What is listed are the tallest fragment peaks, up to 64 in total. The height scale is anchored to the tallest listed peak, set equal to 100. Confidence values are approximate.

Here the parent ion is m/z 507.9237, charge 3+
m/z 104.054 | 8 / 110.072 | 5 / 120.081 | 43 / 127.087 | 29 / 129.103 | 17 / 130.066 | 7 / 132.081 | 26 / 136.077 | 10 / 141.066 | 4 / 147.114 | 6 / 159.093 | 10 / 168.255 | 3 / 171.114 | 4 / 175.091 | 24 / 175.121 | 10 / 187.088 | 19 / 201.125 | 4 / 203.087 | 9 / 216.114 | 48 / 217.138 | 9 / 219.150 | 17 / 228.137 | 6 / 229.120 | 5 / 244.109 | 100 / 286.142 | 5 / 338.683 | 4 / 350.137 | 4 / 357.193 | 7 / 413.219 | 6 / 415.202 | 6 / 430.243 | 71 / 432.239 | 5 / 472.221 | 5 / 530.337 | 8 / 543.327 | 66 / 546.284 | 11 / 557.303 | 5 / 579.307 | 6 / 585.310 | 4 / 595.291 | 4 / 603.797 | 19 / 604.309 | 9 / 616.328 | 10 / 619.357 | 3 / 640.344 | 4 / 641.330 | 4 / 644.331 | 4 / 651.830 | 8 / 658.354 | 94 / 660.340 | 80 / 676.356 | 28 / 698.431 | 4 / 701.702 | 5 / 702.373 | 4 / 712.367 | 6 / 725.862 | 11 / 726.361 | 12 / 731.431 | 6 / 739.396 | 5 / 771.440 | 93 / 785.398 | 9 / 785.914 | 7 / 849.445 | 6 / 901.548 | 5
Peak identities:
175.12,y1
432.24,y3
579.31,y4
676.36,y5
338.68,y5++
546.28,y8++
603.80,y9++
660.34,y10++
725.86,y11++
203.09,b2
595.29,y9-NH3++
651.83,y10-NH3++
175.09,a2
104.05,Imm-M
120.08,Imm-F
159.09,Imm-W
726.36,y11++ M+1
Matches: {"AMIDRMQPFWAR": "secure"}
Calculated mass: 1520.7381 Da
Error: +7.4 ppm
Matched intensity: 27%
Bond coverage: 8 of 11
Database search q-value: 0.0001
Organism: Acididesulfobacillus acetoxydans
Order not fixed by the main ion series: R5-Q7, W10-A11

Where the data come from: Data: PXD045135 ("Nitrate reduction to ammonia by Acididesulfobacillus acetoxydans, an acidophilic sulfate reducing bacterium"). Source organism: Acididesulfobacillus acetoxydans. Sample conditions: strain: DSM 29876; material: cells; medium: anoxic basal medium with glycerol and yeast extract; time: mid-exponential phase; treatment: sulfate as electron acceptor (20 mM sulfate). The peptides result from digestion with trypsin. Measured on Orbitrap Exploris 480 (HCD).